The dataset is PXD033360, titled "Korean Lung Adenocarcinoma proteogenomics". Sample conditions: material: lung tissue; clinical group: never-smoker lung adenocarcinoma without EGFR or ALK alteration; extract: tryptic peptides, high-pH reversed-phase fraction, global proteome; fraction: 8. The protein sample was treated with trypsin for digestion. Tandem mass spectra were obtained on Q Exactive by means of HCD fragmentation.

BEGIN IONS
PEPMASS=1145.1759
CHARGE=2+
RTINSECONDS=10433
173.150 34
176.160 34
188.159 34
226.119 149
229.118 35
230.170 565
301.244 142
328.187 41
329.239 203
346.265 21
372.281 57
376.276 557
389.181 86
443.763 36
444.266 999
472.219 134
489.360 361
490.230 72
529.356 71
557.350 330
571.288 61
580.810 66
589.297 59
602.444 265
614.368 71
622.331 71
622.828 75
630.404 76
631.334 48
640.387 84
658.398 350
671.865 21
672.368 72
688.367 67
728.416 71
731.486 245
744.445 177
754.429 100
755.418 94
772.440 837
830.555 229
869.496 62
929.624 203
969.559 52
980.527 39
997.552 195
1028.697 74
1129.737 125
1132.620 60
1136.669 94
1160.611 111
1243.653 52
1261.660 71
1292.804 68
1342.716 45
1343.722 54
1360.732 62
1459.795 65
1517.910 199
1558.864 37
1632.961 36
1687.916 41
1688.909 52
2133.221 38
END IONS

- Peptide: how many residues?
  Residues: 16.

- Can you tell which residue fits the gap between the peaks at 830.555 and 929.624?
  Gap: 99.069 | Match: valine (V) | Residue mass: 99.068

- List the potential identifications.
  [+229.1629]-VDLTNPQYTVVVEIIK[+229.1629] - 0.99

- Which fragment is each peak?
  376.276	y1
489.360	y2
602.444	y3
731.486	y4
830.555	y5
929.624	y6
1028.697	y7
1129.737	y8
1292.804	y9
1517.910	y11
329.239	b1
444.266	b2
557.350	b3
658.398	b4
772.440	b5
869.496	b6
997.552	b7
1160.611	b8
1261.660	b9
1360.732	b10
1459.795	b11
1558.864	b12
1687.916	b13
640.387	b4-H2O
754.429	b5-H2O
755.418	b5-NH3
980.527	b7-NH3
1243.653	b9-H2O
1342.716	b10-H2O
301.244	a1
529.356	a3
630.404	a4
744.445	a5
969.559	a7
1132.620	a8
1136.669	precursor-NH3^2
226.119	PQ internal
229.118	DL internal
328.187	VVE internal
389.181	PQY internal
490.230	PQYT internal
589.297	PQYTV internal
688.367	PQYTVV internal
230.170	tag ion
1343.722	b10-H2O iso1
1688.909	b13 iso1

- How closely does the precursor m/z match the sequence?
  With a calculated m/z of 1145.1771, the error comes to -1.1 ppm.